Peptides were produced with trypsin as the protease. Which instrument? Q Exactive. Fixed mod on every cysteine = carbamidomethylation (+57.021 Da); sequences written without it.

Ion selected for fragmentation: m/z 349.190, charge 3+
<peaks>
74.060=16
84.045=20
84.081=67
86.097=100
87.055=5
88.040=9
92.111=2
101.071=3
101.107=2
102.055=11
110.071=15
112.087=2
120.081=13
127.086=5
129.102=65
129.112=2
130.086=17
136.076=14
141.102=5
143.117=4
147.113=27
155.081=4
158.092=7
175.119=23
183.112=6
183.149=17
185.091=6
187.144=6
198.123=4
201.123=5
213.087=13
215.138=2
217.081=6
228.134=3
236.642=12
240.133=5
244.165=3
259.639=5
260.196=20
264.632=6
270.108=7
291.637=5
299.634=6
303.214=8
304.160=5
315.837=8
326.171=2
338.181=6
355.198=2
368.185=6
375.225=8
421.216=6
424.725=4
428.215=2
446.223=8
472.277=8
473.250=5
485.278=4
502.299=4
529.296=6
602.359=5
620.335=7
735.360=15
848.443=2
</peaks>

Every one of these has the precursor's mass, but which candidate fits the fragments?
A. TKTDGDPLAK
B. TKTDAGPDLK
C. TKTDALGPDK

Candidate B: TKTDAGPDLK. Compare the matched b and y ions: 3 for A, 8 for B and 4 for C.

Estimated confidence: firm
Annotation: [(74.060, "y1^2+"), (84.081, "Imm-K-NH3"), (86.097, "Imm-L/I"), (88.040, "Imm-D"), (101.107, "Imm-K"), (129.102, "y1-H2O"), (130.086, "y1-NH3"), (147.113, "y1"), (236.642, "y4^2+"), (260.196, "y2"), (270.108, "int GPD"), (326.171, "int PDL"), (375.225, "y3"), (428.215, "b4-H2O"), (446.223, "b4"), (472.277, "y4"), (529.296, "y5")]